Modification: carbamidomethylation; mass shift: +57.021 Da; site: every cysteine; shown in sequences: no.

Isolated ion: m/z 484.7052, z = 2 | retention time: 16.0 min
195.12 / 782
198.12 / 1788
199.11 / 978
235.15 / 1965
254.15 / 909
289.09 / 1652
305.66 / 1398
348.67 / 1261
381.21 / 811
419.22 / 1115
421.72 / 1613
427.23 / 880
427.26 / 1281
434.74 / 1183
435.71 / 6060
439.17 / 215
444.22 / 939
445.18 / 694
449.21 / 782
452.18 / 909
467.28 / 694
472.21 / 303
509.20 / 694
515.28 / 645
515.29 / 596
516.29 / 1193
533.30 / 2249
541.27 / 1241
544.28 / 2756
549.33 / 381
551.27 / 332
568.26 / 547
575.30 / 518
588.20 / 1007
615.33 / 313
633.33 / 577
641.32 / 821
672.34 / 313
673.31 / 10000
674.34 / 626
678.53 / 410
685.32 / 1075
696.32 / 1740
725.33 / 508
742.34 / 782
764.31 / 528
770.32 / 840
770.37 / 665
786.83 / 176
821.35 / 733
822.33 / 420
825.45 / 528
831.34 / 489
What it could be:
  S[Phospho]KEYFSK (80%)
  another sequence or form (20%)
Precursor neutral mass: 967.396 Da
Peaks accounted for: 381.21 = y3 | 544.28 = y4 | 673.31 = y5 | 588.20 = b4 | 198.12 = b2-H3PO4 | 435.71 = parent-H3PO4^2

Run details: The analysed material came from Homo sapiens. Enzyme used for proteolysis: trypsin. Tandem mass spectra were obtained on autoflex.